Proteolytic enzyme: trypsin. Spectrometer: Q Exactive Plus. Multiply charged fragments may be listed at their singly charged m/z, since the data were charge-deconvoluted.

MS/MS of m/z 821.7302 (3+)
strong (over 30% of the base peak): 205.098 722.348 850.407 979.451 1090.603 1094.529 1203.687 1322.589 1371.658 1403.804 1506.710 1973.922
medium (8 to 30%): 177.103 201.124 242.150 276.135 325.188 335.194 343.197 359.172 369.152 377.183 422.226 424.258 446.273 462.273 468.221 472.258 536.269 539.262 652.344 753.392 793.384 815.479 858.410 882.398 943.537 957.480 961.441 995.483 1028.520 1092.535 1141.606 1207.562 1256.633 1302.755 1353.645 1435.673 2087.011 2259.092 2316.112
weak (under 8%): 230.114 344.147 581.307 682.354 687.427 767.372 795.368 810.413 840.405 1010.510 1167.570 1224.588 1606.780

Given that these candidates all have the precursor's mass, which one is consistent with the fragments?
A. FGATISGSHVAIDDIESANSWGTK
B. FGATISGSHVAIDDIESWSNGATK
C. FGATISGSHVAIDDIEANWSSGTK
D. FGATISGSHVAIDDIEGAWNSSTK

D; FGATISGSHVAIDDIEGAWNSSTK. The number of matched b and y ions is 21 for A, 21 for B, 21 for C and 26 for D.

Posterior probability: 99%
Ion assignments:
m/z 177.103: a2
m/z 201.124: int. IS
m/z 205.098: b2
m/z 230.114: int. GAT
m/z 276.135: b3
m/z 335.194: y3
m/z 343.197: int. GATI
m/z 344.147: int. IDD
m/z 359.172: b4-H2O
m/z 369.152: int. SGSH
m/z 377.183: b4
m/z 422.226: y4
m/z 472.258: b5-H2O
m/z 536.269: y5
m/z 722.348: y6
m/z 793.384: y7
m/z 840.405: b9-H2O
m/z 850.407: y8
m/z 858.410: b9
m/z 957.480: b10
m/z 961.441: y9-H2O
m/z 979.451: y9
m/z 1010.510: b11-H2O
m/z 1028.520: b11
m/z 1092.535: y10
m/z 1094.529: y21^2
m/z 1141.606: b12
m/z 1207.562: y11
m/z 1256.633: b13
m/z 1322.589: y12
m/z 1353.645: b14-H2O
m/z 1371.658: b14
m/z 1435.673: y13
m/z 1506.710: y14
m/z 1973.922: y19
m/z 2087.011: y20
m/z 2259.092: y22
m/z 2316.112: y23